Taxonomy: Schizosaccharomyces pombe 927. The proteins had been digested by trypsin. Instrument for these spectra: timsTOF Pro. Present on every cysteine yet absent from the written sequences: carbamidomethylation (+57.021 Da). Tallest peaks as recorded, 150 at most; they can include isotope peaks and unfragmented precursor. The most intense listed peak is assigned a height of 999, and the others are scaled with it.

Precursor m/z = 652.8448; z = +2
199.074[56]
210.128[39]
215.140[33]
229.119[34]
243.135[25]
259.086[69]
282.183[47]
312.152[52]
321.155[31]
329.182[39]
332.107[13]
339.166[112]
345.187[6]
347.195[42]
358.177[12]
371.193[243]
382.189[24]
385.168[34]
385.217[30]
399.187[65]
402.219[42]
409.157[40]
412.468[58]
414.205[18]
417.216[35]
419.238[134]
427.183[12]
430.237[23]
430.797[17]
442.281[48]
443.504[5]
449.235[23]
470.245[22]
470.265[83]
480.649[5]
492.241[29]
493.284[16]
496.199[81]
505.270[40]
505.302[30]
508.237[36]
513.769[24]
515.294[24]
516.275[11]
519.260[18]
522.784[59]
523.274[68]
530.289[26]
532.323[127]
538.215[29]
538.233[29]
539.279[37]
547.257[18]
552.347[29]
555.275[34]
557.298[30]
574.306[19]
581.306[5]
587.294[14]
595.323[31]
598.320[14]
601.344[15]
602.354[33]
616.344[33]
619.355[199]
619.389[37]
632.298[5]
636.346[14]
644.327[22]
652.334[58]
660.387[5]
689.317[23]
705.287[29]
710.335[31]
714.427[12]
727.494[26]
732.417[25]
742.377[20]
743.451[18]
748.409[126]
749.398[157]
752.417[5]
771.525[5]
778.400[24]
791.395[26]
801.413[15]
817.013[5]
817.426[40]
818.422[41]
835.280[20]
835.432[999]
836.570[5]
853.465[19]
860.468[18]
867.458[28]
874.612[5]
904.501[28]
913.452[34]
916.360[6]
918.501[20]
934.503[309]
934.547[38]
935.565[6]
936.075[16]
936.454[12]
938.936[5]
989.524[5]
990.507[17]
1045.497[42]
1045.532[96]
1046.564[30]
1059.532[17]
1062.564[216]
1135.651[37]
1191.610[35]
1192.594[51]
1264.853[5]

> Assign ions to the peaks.
215.140 -> a(2) | 243.135 -> b(2) | 371.193 -> b(3) | 402.219 -> y(3)-NH3 | 419.238 -> y(3) | 470.265 -> b(4) | 515.294 -> y(4)-NH3 | 522.784 -> y(9)-H2O 2+ | 523.274 -> y(9)-NH3 2+ | 532.323 -> y(4) | 539.279 -> b(5)-H2O | 557.298 -> b(5) | 587.294 -> y(10)-H2O 2+ | 601.344 -> y(5)-H2O | 619.355 -> y(5) | 644.327 -> precursor-NH3 2+ | 748.409 -> y(6) | 817.426 -> y(7)-H2O | 818.422 -> y(7)-NH3 | 835.432 -> y(7) | 934.503 -> y(8) | 1045.532 -> y(9)-NH3 | 1062.564 -> y(9) | 1191.610 -> y(10)

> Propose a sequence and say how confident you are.
* IEQVSESLFPR (prob. 99%)